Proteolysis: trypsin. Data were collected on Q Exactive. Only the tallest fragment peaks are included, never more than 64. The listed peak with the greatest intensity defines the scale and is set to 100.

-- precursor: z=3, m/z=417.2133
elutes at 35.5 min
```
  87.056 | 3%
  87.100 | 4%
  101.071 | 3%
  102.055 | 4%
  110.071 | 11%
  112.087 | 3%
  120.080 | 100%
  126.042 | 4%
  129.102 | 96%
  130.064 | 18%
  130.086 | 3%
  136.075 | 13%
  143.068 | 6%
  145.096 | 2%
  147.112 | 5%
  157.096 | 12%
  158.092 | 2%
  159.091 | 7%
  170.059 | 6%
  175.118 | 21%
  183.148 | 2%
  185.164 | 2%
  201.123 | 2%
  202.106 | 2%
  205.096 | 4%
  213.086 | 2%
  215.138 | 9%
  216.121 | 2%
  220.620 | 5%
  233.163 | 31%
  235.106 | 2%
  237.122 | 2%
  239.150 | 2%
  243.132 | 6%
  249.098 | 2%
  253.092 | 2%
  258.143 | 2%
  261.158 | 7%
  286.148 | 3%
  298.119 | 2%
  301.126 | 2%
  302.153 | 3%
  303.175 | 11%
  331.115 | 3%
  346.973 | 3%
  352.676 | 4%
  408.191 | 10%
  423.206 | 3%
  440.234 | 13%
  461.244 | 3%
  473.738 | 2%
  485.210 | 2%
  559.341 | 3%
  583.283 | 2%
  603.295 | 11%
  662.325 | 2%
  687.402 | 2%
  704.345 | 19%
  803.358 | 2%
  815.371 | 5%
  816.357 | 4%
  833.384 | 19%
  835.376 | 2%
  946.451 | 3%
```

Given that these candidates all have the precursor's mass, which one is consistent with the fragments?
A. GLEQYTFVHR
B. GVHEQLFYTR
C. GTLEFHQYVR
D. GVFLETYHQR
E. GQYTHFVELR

Option D: GVFLETYHQR. How many b and y ions does each candidate match? 1 for A, 3 for B, 1 for C, 11 for D and 2 for E.

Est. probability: 99%
Fragment matches: y1 at 175.118, y2 at 303.175, y3 at 440.234, y3²⁺ at 220.620, y4 at 603.295, y4²⁺ at 302.153, y5 at 704.345, y5²⁺ at 352.676, y6 at 833.384, y7²⁺ at 473.738, b2 at 157.096, y1-NH3 at 158.092, y2-NH3 at 286.148, y3-NH3 at 423.206, y6-H2O at 815.371, y6-NH3 at 816.357, y6-H2O²⁺ at 408.191, a2 at 129.102, internal-LE-CO at 215.138, internal-FL-CO at 233.163, internal-LE at 243.132, internal-FL at 261.158, internal-YH at 301.126, imm Q at 101.071, imm E at 102.055, imm H at 110.071, imm R-NH3 at 112.087, imm F at 120.080, imm Y at 136.075